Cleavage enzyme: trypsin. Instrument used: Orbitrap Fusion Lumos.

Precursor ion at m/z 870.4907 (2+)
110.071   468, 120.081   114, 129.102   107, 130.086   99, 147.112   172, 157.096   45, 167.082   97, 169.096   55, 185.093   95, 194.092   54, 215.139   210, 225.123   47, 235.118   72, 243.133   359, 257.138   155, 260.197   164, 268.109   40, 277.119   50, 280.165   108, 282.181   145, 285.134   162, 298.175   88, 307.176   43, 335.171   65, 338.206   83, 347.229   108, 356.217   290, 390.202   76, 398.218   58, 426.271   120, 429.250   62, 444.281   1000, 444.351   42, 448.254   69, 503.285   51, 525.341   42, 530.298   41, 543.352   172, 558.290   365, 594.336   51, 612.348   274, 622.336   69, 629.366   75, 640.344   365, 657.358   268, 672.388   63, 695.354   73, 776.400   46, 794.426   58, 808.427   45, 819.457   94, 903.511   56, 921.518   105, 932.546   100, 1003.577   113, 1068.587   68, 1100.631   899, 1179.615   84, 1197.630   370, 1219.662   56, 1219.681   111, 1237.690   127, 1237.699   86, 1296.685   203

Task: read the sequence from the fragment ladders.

The precursor is at m/z 870.4907, its charge is 2+, and its neutral mass is 1738.967 Da.

y series, read from the C-terminus, beginning at water plus a proton (19.018):
y1 147.112: +128.094 = K
y2 260.197: +113.085 = L/I
y3 347.229: +87.032 = S
y4 444.281: +97.052 = P
y5 543.352: +99.071 = V
y6 672.388: +129.036 = E
y7 819.457: +147.069 = F
y8 932.546: +113.089 = L/I
y9 1003.577: +71.031 = A
y10 1100.631: +97.054 = P
y11 1237.690: +137.059 = H
From the end of the y ladder to the whole peptide (MH+): 502.28 = a gap that this step does not resolve

Reading the b ions from the N-terminus, with a proton (1.007) as the start:
b2 243.133: +242.126 = a gap that may be E + L/I, or K + N (this step gives no order)
b3 356.217: +113.084 = L/I
b4 503.285: +147.068 = F
b5 640.344: +137.059 = H
b7 808.427: +168.083 = a gap that may be A + P (this step gives no order)
b8 921.518: +113.091 = L/I
b9 1068.587: +147.069 = F
b10 1197.630: +129.043 = E
b11 1296.685: +99.055 = V

These singly charged ions give only part of the sequence: {242.126}LFHPALFEVPSLK. Mass does not tell L from I, so L stands for either.

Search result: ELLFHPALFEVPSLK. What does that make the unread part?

242.126 Da is EL, whose residues add up to 242.127.
The whole peptide comes to 1738.966 Da, against 1738.967 measured.

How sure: 0.99
Labelled peaks: 444.28 (y(4)), 1100.63 (y(10)), 110.07 (imm. H), 1197.63 (b(10)), 640.34 (b(5)), 558.29 (internal PALFE), 243.13 (b(2)), 356.22 (b(3)), 612.35 (a(5)), 657.36 (internal PALFEV), 215.14 (a(2)), 1296.69 (b(11)), 147.11 (y(1)), 543.35 (y(5)), 260.20 (y(2)), 285.13 (internal FH), 257.14 (internal FH-28), 282.18 (internal PAL), 1237.69 (y(11)), 426.27 (y(4)-18), 120.08 (imm. F), 1003.58 (y(9)), 1219.68 (y(11)-18), 280.17 (internal PSL-18), 347.23 (y(3)), 129.10 (y(1)-18), 921.52 (b(8)), 932.55 (y(8)), 130.09 (y(1)-17), 167.08 (internal PS-18), 185.09 (internal PS), 819.46 (y(7)), 298.18 (internal PSL), 1179.62 (b(10)-18), 338.21 (b(3)-18), 390.20 (internal LFE), 235.12 (internal HP), 622.34 (b(5)-18), 1068.59 (b(9)), 672.39 (y(6)), 429.25 (internal PALF), 398.22 (internal LFH), 903.51 (b(8)-18), 169.10 (internal PA), 503.29 (b(4)), 277.12 (internal FE), 225.12 (b(2)-18), 808.43 (b(7)), 157.10 (internal PS-28), 525.34 (y(5)-18)